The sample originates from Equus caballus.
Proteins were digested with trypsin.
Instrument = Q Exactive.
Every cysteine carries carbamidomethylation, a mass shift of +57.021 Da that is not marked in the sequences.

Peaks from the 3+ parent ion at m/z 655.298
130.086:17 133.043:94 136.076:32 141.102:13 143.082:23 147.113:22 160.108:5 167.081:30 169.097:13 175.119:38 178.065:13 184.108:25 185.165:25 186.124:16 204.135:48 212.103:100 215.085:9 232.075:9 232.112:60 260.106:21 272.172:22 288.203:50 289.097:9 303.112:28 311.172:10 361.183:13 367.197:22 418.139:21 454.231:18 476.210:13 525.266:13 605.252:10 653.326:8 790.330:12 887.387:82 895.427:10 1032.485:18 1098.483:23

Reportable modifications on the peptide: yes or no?
No, nothing to report.

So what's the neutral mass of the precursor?
Multiplying (m/z − 1.00728) by 3 gives a neutral mass of 1962.872 Da.

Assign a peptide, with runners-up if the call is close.
AACVCQELHNQQASYGK
Estimated confidence: confident

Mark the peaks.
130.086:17[y1-NH3] 133.043:94[immonium C(cam)] 136.076:32[immonium Y] 141.102:13[?] 143.082:23[b2] 147.113:22[y1] 160.108:5[?] 167.081:30[?] 169.097:13[?] 175.119:38[?] 178.065:13[?] 184.108:25[?] 185.165:25[?] 186.124:16[y2-H2O] 204.135:48[y2] 212.103:100[?] 215.085:9[?] 232.075:9[?] 232.112:60[?] 260.106:21[?] 272.172:22[?] 288.203:50[?] 289.097:9[?] 303.112:28[b3] 311.172:10[?] 361.183:13[?] 367.197:22[y3] 418.139:21[int. CQE] 454.231:18[y4] 476.210:13[?] 525.266:13[y5] 605.252:10[?] 653.326:8[y6] 790.330:12[?] 887.387:82[?] 895.427:10[y8] 1032.485:18[y9] 1098.483:23[?]
Likely also present: LVPNPGQEDADR, 2+, precursor 655.82. Ions: 175.119 is y1, 361.183 is y3, 476.210 is y4, 605.252 is y5, 790.330 is y7, 887.387 is y8, 1098.483 is y10